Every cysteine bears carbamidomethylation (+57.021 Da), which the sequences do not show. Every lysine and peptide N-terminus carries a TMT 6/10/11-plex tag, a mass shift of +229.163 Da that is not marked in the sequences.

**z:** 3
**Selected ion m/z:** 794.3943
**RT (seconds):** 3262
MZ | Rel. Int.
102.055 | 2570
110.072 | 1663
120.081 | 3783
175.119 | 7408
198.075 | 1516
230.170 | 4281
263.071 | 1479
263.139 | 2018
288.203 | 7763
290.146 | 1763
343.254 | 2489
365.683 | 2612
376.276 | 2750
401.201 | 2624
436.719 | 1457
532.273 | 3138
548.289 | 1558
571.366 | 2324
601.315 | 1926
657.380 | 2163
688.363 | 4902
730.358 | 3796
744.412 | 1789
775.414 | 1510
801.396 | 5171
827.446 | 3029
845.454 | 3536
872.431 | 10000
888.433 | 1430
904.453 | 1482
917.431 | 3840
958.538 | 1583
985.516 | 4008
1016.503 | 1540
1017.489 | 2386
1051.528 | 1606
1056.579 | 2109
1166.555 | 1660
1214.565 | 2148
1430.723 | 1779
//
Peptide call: LEGQSTIEQDFEQVEMIR
Confidence in the match: probable, 90%
Elemental formula: C99[13C]4H166N25[15N]O36S | Monoisotopic mass: 2380.1783 Da | Precursor error: -7.2 ppm | Protein: ATP-binding cassette sub-family A member 6 (ABCA6, Q8N139) | Location: 788-805 | Protein's organism: Homo sapiens | Observed mass: 2380.161 Da | Order taken from the database: E2-Q4, E8-Q9, Q13-V14, E15-M16
Interpreted peaks: {"y1 +R": 175.119, "y2 +I": 288.203, "y4 +EM": 548.289, "y6 +QV": 775.414, "y7 +E": 904.453, "y8 +F": 1051.528, "y9 +D": 1166.555, "b1 +L": 343.254, "b4 +EGQ": 657.380, "b5 +S": 744.412, "b6 +T": 845.454, "b7 +I": 958.538, "b6-H2O": 827.446, "imm E": 102.055, "imm F": 120.081, "whole tag": 230.170}

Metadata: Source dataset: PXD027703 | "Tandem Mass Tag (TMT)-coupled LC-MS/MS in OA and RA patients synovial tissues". Sample origin: Homo sapiens. Experimental condition: run type: fraction series; material: synovial tissue; mixed groups: rheumatoid arthritis pools and osteoarthritis pools; extract: high pH reversed-phase peptide fraction. Proteolysis: trypsin. How were the spectra acquired? On Q Exactive, using HCD.